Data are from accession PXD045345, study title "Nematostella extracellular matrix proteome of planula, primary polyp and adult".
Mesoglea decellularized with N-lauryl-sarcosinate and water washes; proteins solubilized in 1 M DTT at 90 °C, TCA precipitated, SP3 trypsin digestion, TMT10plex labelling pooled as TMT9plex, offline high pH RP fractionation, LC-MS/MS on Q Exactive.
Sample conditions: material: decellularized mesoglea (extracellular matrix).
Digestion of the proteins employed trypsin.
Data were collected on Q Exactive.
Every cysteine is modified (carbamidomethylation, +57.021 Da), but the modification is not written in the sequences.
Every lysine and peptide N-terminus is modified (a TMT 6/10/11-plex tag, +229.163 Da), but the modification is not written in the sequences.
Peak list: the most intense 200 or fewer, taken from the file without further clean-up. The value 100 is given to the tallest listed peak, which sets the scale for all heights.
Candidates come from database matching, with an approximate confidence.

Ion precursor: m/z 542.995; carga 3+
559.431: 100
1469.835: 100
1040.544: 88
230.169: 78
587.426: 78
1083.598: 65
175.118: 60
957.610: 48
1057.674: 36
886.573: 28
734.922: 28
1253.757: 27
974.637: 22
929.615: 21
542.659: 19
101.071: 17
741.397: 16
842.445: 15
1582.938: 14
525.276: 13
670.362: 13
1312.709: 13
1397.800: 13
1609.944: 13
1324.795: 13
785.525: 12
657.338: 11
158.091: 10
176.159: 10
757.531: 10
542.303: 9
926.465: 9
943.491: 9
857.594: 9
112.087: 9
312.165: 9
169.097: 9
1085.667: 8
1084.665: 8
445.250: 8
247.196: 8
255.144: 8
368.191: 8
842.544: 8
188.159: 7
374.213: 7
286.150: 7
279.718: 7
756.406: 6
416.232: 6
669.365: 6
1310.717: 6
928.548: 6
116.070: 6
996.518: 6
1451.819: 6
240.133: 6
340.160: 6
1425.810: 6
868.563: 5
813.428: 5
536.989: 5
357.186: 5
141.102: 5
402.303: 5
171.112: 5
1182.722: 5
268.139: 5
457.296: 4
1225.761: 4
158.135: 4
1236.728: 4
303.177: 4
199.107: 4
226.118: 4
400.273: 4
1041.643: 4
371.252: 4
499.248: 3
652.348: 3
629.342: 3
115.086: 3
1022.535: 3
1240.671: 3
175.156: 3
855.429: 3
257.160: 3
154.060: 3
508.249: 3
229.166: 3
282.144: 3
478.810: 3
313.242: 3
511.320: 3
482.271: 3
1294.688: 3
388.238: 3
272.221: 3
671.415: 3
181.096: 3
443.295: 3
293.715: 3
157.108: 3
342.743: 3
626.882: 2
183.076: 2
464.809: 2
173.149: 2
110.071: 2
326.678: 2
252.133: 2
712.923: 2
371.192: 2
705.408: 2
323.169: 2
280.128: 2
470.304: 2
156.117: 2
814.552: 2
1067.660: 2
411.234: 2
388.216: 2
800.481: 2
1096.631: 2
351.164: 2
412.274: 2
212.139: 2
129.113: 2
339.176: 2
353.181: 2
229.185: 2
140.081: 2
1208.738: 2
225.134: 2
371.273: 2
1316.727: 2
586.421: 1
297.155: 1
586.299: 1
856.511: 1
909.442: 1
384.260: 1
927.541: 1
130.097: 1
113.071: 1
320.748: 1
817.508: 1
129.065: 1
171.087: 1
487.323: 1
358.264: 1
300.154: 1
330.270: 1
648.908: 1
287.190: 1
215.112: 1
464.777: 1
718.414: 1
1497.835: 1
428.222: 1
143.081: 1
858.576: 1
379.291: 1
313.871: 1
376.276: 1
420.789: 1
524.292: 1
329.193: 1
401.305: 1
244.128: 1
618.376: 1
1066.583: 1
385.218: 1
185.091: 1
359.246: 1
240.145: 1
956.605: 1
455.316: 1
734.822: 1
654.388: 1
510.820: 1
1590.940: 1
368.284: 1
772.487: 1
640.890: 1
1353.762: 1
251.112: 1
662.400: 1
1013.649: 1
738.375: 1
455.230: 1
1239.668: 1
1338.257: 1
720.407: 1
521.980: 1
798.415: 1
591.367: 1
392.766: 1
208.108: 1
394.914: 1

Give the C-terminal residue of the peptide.
R, arginine.

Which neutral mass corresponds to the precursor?
From (m/z − 1.00728) × 3 we get 1625.963 Da.

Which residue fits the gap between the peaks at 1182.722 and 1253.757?
Gap: 71.035 | Match: alanine (A) | Residue mass: 71.037

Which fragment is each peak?
175.118	y1
303.177	y2
374.213	y3
445.250	y4
670.362	y6
741.397	y7
842.445	y8
943.491	y9
1040.544	y10
587.426	b1
342.743	b2++
785.525	b3
886.573	b4
957.610	b5
1085.667	b6
1182.722	b7
1253.757	b8
1324.795	b9
157.108	y1-H2O
158.091	y1-NH3
286.150	y2-NH3
357.186	y3-NH3
428.222	y4-NH3
525.276	y5-NH3
926.465	y9-NH3
1022.535	y10-H2O
384.260	b3-H2O++
868.563	b4-H2O
470.304	b5-H2O++
1067.660	b6-H2O
1236.728	b8-NH3
618.376	b8-H2O++
654.388	b9-NH3++
718.414	b10-NH3++
559.431	a1
757.531	a3
858.576	a4
929.615	a5
1057.674	a6
1225.761	a8
536.989	parent-H2O+++
115.086	int(AA-CO)
141.102	int(PA-CO)
143.081	int(AA)
169.097	int(PA)
171.112	int(PT-CO)
181.096	int(PT-H2O)
199.107	int(PT)
226.118	int(QP)
240.133	int(PAA)
282.144	int(PTT-H2O)
297.155	int(AQP)
300.154	int(PTT)
368.191	int(AQPA)
371.192	int(PTTA)
499.248	int(PTTAQ)
101.071	immonium Q
112.087	immonium R-NH3
129.113	immonium R
230.169	intact tag

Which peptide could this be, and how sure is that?
KPTTAQPAAQR - 99%

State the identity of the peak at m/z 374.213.
It is y3 at m/z 374.213: the last 3 residues (AQR), charge 1+.

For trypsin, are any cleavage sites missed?
Zero.